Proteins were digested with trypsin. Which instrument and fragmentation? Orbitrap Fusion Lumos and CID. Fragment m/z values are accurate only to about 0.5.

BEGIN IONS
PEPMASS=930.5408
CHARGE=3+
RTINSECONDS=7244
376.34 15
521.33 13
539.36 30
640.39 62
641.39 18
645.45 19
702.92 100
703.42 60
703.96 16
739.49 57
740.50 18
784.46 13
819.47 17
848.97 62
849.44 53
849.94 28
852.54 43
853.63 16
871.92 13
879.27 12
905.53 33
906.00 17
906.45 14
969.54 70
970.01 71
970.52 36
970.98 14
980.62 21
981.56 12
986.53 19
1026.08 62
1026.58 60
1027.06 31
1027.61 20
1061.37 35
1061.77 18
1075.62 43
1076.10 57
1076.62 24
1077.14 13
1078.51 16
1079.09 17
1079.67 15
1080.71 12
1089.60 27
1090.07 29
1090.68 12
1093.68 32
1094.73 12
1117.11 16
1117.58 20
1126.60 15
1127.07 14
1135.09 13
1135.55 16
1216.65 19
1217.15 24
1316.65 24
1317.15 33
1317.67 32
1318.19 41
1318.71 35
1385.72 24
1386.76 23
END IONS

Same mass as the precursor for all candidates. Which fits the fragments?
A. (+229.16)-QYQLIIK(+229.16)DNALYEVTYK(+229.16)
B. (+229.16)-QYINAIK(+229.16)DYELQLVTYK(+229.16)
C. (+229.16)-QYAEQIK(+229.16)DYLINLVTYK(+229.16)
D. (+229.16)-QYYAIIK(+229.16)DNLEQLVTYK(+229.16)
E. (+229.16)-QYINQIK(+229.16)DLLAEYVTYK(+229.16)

B = (+229.16)-QYINAIK(+229.16)DYELQLVTYK(+229.16).

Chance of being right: 0.99
Assigned peaks:
376.34 → y1
521.33 → b2
539.36 → y2
640.39 → y3
641.39 → y3 13C
645.45 → b7^2
702.92 → b8^2
739.49 → y4
740.50 → y4 13C
784.46 → b9^2
819.47 → b5
848.97 → b10^2
852.54 → y5
853.63 → y5 13C
905.53 → b11^2
970.01 → b12^2
980.62 → y6
981.56 → y6 13C
986.53 → y12^2
1026.08 → b13^2
1076.10 → b14^2
1079.09 → y14^2
1093.68 → y7
1094.73 → y7 13C
1117.11 → b15-H2O^2
1135.55 → y15^2
1217.15 → y16^2
1385.72 → y9
1386.76 → y9 13C